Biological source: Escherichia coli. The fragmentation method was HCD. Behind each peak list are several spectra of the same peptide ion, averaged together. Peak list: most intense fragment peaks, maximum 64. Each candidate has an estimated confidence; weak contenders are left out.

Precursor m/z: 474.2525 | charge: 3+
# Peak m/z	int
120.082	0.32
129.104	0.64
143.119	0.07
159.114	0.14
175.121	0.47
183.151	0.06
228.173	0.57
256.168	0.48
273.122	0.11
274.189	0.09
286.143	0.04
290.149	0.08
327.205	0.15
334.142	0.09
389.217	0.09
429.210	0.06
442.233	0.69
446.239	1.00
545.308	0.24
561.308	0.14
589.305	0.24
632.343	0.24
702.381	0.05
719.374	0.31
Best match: (+57.02)-VVADFLSSVGVDR
Assignment confidence: high
Not ruled out: -
Calculated mass: 1419.7358 Da | Share of listed intensity explained: 94% | Bond coverage: 11 of 12 | Taxon: Escherichia coli | Residues whose order the peaks leave open: V1-V2
Ions assigned:
446.24 y4
442.23 b4
129.10 a1
228.17 a2
256.17 b2
175.12 y1
120.08 F immonium
719.37 y7
632.34 y6
589.31 b5
545.31 y5
327.21 b3
561.31 a5
273.12 y2-NH3
389.22 y3
334.14 internal ADF
290.15 y2
429.21 y4-NH3
702.38 b6
286.14 internal VAD